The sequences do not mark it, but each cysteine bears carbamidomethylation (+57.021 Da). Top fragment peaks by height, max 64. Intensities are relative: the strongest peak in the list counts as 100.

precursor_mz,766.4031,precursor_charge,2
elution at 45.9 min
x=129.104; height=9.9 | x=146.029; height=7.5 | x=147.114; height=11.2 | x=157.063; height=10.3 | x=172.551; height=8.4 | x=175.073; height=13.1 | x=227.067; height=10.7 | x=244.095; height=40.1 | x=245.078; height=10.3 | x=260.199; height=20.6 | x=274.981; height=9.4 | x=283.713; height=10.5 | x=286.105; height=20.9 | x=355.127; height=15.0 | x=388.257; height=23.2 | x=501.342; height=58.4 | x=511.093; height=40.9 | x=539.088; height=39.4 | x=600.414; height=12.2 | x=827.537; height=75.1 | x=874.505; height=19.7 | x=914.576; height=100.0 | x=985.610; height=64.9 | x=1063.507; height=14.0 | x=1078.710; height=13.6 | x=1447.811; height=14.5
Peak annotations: 147.114 is y1 +K | 260.199 is y2 +L | 388.257 is y3 +Q | 501.342 is y4 +L | 600.414 is y5 +V | 827.537 is y8 +GGI | 914.576 is y9 +S | 985.610 is y10 +A | 175.073 is b2 +SS | 129.104 is y1-H2O | 157.063 is b2-H2O | 286.105 is b3-H2O | 227.067 is ED-H2O internal | 244.095 is DQ internal | 245.078 is ED internal
Call: SSEDQASGGIVLQLK, probability 0.99
Modified residues: none | Elemental formula: C64H110N18O25 | Protein match: Complement C1q and tumor necrosis factor-related protein 9A (C1QTNF9, P0C862) | Organism: Homo sapiens | Measured neutral mass: 1530.792 Da | Stretches of unproven order: E3-Q5, G8-I10

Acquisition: The sample derives from Homo sapiens. Spectra were acquired by HCD fragmentation.